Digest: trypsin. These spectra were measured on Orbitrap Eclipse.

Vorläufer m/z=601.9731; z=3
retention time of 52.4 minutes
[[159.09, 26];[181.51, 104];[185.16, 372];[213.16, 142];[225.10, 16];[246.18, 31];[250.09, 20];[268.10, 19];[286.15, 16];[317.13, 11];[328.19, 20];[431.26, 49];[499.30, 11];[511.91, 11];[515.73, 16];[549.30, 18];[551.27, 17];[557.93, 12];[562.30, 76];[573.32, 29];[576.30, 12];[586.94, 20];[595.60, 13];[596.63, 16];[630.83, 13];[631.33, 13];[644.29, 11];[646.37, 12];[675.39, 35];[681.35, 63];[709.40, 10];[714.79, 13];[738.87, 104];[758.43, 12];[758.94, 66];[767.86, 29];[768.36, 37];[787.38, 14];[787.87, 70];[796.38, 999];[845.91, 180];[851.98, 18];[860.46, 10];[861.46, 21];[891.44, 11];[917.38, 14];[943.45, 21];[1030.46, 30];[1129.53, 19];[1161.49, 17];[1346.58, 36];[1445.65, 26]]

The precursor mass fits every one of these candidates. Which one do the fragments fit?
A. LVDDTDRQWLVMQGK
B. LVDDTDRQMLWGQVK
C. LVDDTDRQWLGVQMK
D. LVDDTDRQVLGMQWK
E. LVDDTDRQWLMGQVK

E fits best.

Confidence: almost certain, 99%
Peak labels:
246.18 → y2
431.26 → y4
562.30 → y5
675.39 → y6
861.46 → y7
573.32 → y9(2+)
630.83 → y10(2+)
681.35 → y11(2+)
738.87 → y12(2+)
796.38 → y13(2+)
845.91 → y14(2+)
213.16 → b2
328.19 → b3
943.45 → b8
1129.53 → b9
787.38 → y13-H2O(2+)
787.87 → y13-NH3(2+)
185.16 → a2
317.13 → int. MGQ
159.09 → immonium W
631.33 → y10(2+)+i